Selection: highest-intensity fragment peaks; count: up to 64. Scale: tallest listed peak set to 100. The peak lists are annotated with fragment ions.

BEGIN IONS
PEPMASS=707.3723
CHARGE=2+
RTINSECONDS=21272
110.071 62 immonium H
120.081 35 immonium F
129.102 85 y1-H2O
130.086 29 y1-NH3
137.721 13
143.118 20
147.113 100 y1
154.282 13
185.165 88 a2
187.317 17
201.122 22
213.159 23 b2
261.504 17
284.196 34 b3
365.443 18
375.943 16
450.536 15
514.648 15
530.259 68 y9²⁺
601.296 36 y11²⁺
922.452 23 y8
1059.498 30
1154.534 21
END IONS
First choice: LVAAHFEADEAIK, probability 99%
Matched intensity: 73%
Bond coverage: 5 of 12
Residues the ladder does not order: L1-V2, F6-I12

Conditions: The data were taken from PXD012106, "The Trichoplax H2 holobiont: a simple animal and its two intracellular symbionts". The analysed material came from Trichoplax sp. H2. Recorded for this sample: material: whole animals. Proteins were subjected to digestion with trypsin. Instrument and fragmentation method: Q Exactive, HCD.